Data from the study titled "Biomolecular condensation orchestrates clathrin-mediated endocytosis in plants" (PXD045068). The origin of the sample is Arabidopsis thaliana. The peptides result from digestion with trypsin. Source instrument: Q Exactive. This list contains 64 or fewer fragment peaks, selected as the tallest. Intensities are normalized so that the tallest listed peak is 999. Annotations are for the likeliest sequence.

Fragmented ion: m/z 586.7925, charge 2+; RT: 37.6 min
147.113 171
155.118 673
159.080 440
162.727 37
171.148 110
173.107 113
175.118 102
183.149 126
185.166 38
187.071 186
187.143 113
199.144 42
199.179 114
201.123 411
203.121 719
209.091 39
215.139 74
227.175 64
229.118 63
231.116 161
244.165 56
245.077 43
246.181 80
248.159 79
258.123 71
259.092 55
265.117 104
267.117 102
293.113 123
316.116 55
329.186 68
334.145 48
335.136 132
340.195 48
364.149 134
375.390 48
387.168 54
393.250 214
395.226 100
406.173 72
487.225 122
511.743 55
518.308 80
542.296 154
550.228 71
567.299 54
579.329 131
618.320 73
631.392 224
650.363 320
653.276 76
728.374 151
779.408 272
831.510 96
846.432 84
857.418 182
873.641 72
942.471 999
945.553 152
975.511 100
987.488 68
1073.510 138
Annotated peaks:
y(1) 147.113
a(2) 203.121
b(2) 231.116
y(2) 246.181
int(YEA) 364.149
int(EAW) 387.168
y(3) 393.250
int(YEAW) 550.228
y(4) 579.329
y(5) 650.363
y(6) 779.408
y(7) 942.471
y(8) 1073.510
Peptide candidates:
1. VMYEAWFVK: confident, 99%
Modified residues: none; Molecular formula: C58H81N11O13S; Calculated mass: 1171.5736 Da; Explained intensity: 38%; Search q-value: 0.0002
Looks chimeric with: ILNTVLFPVR (2+), giving y(1) 175.118, b(2) 227.175, y(4) 518.308, y(5) 631.392, y(7) 831.510, y(8) 945.553